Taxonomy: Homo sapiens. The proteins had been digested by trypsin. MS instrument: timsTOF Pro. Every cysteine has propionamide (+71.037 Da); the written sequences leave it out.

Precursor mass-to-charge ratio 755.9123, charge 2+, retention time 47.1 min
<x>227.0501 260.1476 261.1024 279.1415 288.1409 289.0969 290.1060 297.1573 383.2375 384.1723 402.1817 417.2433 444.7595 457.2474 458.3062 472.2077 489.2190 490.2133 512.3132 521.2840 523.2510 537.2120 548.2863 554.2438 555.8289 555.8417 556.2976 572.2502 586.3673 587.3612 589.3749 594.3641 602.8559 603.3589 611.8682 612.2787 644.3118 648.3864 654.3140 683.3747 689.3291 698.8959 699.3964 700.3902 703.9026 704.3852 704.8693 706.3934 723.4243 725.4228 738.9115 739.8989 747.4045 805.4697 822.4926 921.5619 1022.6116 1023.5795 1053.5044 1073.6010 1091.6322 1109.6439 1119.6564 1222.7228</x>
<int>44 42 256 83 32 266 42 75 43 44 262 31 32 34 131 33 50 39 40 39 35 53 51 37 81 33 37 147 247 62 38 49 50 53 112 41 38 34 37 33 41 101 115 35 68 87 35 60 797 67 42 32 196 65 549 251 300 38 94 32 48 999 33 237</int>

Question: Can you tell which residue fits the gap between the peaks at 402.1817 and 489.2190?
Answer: A difference of 87.0373 is observed; it matches serine (S), residue mass 87.0320.

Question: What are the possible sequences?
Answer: NCISTVVHQGLIR
Certainty: 99%
Next best: none close

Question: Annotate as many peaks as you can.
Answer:
ion	m/z
y10	1109.64
y6	723.42
y7	822.49
y9	1022.61
b2	289.10
b3	402.18
a2	261.10
y8	921.56
y5	586.37
y11	1222.72
prec-NH3²⁺	747.40
b5-H2O	572.25
y4	458.31
y12²⁺ M+1	699.40
y11²⁺	611.87
y12²⁺	698.90
b9	1053.50
y7-NH3	805.47
y6-NH3	706.39
y11-NH3²⁺	603.36
b4	489.22
y11-H2O²⁺	602.86
y10-H2O	1091.63
b3-H2O	384.17
b6	689.33

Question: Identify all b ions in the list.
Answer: b2, b3, b4, b6 and b9.

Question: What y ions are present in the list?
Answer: y4, y5, y6, y7, y8, y9, y10, y11 and y12.